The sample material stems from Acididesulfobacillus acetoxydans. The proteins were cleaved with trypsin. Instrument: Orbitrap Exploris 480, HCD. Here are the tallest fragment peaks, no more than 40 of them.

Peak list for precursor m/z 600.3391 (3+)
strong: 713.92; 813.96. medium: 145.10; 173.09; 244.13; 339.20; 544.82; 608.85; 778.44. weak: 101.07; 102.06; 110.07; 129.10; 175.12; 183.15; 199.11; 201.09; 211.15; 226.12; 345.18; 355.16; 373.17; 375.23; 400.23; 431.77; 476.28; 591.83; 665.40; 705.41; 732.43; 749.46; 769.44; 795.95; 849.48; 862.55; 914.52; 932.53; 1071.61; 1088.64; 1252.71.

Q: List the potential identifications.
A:
* TAAEPLQPELPAHLRR 99%

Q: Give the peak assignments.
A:
- imm Q, 101.07
- imm E, 102.06
- imm H, 110.07
- a2, 145.10
- b2, 173.09
- y1, 175.12
- int. PL-28, 183.15
- int. AE, 201.09
- int. PL, 211.15
- b3-18, 226.12
- b3, 244.13
- int. PLQ, 339.20
- a4, 345.18
- b4-18, 355.16
- b4, 373.17
- y6(2+), 375.23
- y7(2+), 431.77
- y9(2+), 544.82
- y10(2+), 608.85
- y11(2+), 665.40
- y12-17(2+), 705.41
- y12(2+), 713.92
- y6-17, 732.43
- y6, 749.46
- y13-18(2+), 769.44
- y13(2+), 778.44
- y14(2+), 813.96
- y15(2+), 849.48
- y7, 862.55
- y9-17, 1071.61
- y9, 1088.64

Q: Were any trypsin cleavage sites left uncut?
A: 1 missed, following R15.

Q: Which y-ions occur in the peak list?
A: y1, y6, y7, y9, y10, y11, y12, y13, y14 and y15.

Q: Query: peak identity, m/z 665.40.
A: Ion y11(2+) is the peak at m/z 665.40: the last 11 residues (LQPELPAHLRR), charge 2+.

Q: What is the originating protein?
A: glycerol-3-phosphate dehydrogenase (DEACI_1301, A0A8S0W2E3), residues 388 to 403.